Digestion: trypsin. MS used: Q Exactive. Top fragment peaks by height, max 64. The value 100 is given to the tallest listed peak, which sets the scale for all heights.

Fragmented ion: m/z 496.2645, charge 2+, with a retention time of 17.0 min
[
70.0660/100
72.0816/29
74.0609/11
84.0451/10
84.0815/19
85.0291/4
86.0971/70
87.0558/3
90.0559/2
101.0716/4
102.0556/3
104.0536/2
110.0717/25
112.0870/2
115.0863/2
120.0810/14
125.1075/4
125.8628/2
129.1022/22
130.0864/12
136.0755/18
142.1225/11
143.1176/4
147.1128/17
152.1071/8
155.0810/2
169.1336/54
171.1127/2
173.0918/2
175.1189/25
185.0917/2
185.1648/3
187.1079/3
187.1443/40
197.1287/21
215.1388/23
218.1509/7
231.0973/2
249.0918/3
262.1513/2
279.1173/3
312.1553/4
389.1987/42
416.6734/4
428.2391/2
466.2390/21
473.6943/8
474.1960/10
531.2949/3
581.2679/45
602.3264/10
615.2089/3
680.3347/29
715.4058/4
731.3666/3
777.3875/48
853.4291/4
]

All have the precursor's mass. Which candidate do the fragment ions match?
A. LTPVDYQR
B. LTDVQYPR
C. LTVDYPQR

The peptide is LTPVDYQR (A).

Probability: 0.99
Labelled peaks: 70.07 -> imm P | 72.08 -> imm V | 74.06 -> imm T | 84.05 -> imm Q-NH3 | 86.10 -> imm L/I | 101.07 -> imm Q | 112.09 -> imm R-NH3 | 136.08 -> imm Y | 175.12 -> y1+ | 187.14 -> a2+ | 197.13 -> b2-H2O+ | 215.14 -> b2+ | 312.16 -> int PVD | 389.20 -> y6++ | 466.24 -> y3+ | 581.27 -> y4+ | 680.33 -> y5+ | 777.39 -> y6+